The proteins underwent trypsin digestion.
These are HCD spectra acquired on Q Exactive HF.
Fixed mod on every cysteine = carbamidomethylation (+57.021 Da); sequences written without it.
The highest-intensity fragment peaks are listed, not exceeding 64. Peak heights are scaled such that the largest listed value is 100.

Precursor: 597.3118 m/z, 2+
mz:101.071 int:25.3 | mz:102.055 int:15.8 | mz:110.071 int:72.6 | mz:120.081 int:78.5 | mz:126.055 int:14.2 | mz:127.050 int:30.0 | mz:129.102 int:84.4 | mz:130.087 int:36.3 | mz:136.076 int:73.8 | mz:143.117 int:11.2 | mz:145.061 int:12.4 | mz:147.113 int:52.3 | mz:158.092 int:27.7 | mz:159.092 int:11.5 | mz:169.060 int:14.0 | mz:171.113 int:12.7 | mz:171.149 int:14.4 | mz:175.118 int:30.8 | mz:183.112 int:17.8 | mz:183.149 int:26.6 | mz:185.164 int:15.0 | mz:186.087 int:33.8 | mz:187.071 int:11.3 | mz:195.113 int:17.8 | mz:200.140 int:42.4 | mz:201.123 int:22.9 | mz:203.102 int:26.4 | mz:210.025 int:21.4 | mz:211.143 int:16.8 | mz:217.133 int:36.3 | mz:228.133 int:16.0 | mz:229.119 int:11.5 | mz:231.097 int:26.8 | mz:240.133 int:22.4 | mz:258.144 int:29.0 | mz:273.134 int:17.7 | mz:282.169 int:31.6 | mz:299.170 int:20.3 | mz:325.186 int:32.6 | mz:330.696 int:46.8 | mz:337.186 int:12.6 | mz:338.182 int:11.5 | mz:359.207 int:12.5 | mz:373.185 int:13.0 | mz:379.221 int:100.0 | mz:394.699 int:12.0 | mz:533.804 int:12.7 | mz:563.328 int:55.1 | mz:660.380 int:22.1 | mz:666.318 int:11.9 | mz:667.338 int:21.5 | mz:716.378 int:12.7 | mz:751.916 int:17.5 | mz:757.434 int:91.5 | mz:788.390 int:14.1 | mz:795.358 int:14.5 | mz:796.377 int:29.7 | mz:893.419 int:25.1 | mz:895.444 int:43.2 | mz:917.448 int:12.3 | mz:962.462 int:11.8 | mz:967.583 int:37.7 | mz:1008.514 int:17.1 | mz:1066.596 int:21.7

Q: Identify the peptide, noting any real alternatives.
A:
1) NAIVESIEYR | 0.99

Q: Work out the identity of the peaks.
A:
| m/z | ion |
|---|---|
| 102.055 | imm(E) |
| 136.076 | imm(Y) |
| 158.092 | a2+ |
| 169.060 | b2-NH3+ |
| 175.118 | y1+ |
| 186.087 | b2+ |
| 299.170 | b3+ |
| 338.182 | y2+ |
| 667.338 | y5+ |
| 796.377 | y6+ |
| 895.444 | y7+ |
Probable second peptide in the scan: NLPLPPPPPPR (2+), giving b2+ 228.133, b3+ 325.186, y5+ 563.328, y6+ 660.380, y7+ 757.434